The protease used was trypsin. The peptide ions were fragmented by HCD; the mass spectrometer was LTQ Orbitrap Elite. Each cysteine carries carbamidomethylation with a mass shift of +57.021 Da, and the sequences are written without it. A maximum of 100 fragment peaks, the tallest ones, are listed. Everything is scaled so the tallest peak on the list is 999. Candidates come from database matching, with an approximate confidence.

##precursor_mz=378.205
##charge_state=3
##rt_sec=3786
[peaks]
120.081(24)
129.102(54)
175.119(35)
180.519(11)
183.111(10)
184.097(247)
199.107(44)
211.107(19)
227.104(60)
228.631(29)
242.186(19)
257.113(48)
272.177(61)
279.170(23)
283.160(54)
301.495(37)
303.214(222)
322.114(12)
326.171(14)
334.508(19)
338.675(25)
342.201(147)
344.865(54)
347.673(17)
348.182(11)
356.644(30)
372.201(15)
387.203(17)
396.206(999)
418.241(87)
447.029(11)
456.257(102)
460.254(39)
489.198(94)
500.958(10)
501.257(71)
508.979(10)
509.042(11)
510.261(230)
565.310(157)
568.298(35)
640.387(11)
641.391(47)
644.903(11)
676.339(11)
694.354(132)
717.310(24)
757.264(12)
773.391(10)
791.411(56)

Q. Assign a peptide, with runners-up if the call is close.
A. LK[Succinyl]PEFDKR (99%)

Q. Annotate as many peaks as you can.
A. 120.081 -> Imm-F | 175.119 -> y1 | 199.107 -> int. PE-CO | 227.104 -> int. PE | 283.160 -> y4 2+ | 303.214 -> y2 | 326.171 -> int. K[Succinyl]P | 338.675 -> y5-H2O 2+ | 342.201 -> b2 | 372.201 -> precursor-H2O 3+ | 387.203 -> y6-H2O 2+ | 396.206 -> y6 2+ | 418.241 -> y3 | 489.198 -> int. PEFD | 501.257 -> y7-H2O 2+ | 510.261 -> y7 2+ | 565.310 -> y4 | 568.298 -> b4 | 676.339 -> y5-H2O | 694.354 -> y5 | 773.391 -> y6-H2O | 791.411 -> y6

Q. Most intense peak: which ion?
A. Peak m/z 396.206 -> y6 2+: the last 6 residues (PEFDKR), charge 2+.

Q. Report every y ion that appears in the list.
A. y1, y2, y3, y4, y5, y6 and y7.